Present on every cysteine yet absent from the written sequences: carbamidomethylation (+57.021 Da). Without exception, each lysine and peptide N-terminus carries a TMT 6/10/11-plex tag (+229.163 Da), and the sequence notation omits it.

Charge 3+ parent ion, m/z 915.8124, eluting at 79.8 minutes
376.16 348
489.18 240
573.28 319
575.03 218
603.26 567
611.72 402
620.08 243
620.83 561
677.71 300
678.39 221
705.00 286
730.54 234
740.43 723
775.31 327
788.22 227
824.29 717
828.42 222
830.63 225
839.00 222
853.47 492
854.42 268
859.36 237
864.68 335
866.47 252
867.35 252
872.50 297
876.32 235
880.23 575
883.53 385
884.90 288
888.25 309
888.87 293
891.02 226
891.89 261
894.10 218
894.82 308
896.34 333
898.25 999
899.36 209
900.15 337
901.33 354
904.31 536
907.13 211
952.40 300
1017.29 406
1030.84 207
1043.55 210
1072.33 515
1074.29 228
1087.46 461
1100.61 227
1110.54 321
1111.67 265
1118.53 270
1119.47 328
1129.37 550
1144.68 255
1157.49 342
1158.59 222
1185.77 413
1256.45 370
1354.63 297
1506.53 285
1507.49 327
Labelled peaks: {"740.43": "y4", "603.26": "y3", "1129.37": "b18 2+", "904.31": "b6", "1072.33": "b17 2+", "853.47": "y5", "1087.46": "y17 2+", "1185.77": "b19 2+", "1017.29": "b7", "376.16": "y1", "864.68": "y13 2+", "1507.49": "b11 isotope", "775.31": "b5", "1110.54": "y8", "573.28": "b3", "952.40": "y6", "677.71": "y10 2+", "1354.63": "y10", "1506.53": "b11", "1118.53": "b8", "854.42": "y5 isotope", "1111.67": "y8 isotope", "1144.68": "y18 2+", "489.18": "y2", "876.32": "a6"}
Likeliest peptide: VEDMAELTCLN(deam)EASVLHNLK
How sure: 0.85
Other contenders: something unlisted [0.15]
PTMs: deamidation on N11 | Chemical formula: C112[13C]8H199N27[15N]2O39S2 | Mass error: +0.8 ppm | Bond coverage: 15 of 19 | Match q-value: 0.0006

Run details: Material from Sus scrofa domesticus was analysed. The sample: material: lung tissue; tmt mix: control and hydrogen sulfide inhalation lung samples; fraction: fraction 4. Protein digestion was performed with trypsin. The instrument in this experiment was Orbitrap Fusion Lumos; ions were fragmented by CID. Fragment tolerance: 0.5 m/z.